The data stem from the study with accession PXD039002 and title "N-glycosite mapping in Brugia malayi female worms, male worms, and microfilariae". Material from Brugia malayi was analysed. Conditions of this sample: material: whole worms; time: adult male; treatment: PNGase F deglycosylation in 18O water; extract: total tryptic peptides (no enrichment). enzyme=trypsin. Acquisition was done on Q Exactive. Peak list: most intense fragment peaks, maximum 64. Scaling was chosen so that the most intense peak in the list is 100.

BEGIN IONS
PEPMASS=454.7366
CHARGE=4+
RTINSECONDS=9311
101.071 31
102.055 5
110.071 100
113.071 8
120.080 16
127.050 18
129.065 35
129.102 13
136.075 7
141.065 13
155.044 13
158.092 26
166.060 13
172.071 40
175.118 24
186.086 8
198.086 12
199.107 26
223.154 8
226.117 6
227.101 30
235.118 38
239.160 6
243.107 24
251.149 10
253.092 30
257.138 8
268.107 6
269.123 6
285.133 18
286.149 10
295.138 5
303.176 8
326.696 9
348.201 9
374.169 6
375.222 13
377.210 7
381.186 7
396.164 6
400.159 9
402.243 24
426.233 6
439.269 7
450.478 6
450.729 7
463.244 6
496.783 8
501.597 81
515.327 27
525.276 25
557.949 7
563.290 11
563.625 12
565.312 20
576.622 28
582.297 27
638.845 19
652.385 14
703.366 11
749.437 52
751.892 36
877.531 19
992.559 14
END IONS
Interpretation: AGNAPEFHDKPHIVQR, 0.99
Modifications: none
Elemental formula: C80H122N26O23
Monoisotopic mass: 1814.9176 Da
Error: -0.2 ppm
Intensity explained: 85%
Bonds covered: 15 of 15
Explained peaks: 110.071 (imm H), 501.597 (y12³⁺), 749.437 (y6), 172.071 (int GN), 235.118 (int PH), 751.892 (y12²⁺), 129.065 (b2), 101.071 (a2), 253.092 (int HD), 227.101 (int PE), 582.297 (y15³⁺), 515.327 (y4), 199.107 (int PE-CO), 158.092 (y1-NH3), 525.276 (y13³⁺), 175.118 (y1), 243.107 (b3), 402.243 (y3), 565.312 (y9²⁺), 638.845 (y10²⁺), 877.531 (y7), 285.133 (int FH), 120.080 (imm F), 992.559 (y8), 652.385 (y5), 375.222 (y6²⁺), 563.625 (y14³⁺ iso1), 703.366 (y11²⁺), 563.290 (y14³⁺), 286.149 (y2-NH3), 251.149 (int HI), 348.201 (int PHI), 400.159 (int FHD), 326.696 (y5²⁺), 496.783 (y8²⁺), 223.154 (int HI-CO), 303.176 (y2), 186.086 (int NA), 257.138 (int FH-CO), 439.269 (y7²⁺), 450.729 (precursor-NH3⁴⁺ iso1), 381.186 (int HDK), 377.210 (y9³⁺), 426.233 (y10³⁺), 450.478 (precursor-NH3⁴⁺), 374.169 (int PEF), 102.055 (imm E)